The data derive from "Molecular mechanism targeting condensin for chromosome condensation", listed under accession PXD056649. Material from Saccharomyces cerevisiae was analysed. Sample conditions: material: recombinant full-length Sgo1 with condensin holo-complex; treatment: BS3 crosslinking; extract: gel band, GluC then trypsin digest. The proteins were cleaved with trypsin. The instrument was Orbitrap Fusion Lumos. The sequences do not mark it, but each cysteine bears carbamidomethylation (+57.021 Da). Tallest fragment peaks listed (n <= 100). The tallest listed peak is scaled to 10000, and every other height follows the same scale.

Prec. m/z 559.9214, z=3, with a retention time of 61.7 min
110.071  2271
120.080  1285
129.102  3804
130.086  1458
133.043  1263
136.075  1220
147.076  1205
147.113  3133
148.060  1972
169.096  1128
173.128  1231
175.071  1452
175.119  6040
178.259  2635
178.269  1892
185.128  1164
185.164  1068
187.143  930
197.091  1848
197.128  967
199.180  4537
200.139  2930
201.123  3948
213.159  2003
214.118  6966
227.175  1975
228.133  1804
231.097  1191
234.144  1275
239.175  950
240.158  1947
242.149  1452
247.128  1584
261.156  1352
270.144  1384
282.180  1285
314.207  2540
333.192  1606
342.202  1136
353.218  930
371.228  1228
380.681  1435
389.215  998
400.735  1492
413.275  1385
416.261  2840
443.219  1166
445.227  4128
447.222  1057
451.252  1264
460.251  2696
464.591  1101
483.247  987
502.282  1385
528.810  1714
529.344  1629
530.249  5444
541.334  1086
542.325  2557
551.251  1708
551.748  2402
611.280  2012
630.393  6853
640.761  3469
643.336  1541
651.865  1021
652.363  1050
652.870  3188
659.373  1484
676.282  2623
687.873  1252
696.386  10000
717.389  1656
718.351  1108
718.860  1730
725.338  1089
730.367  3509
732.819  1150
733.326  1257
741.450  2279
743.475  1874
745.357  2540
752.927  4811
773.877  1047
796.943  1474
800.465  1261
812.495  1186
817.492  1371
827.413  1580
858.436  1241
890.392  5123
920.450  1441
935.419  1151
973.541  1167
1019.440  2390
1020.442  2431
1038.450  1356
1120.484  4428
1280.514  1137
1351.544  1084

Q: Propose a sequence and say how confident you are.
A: VNIACTECSISMHR [99%]

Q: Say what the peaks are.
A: 175.119 y1; 443.219 y3; 530.249 y4; 643.336 y5; 730.367 y6; 890.392 y7; 1019.440 y8; 1120.484 y9; 1280.514 y10; 640.761 y10^2; 1351.544 y11; 676.282 y11^2; 732.819 y12^2; 214.118 b2; 551.748 y9-H2O^2; 197.091 b2-NH3; 110.071 Imm-H; 133.043 Imm-C(cam); 733.326 y12^2 13C; 1020.442 y8 13C

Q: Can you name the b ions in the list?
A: b2.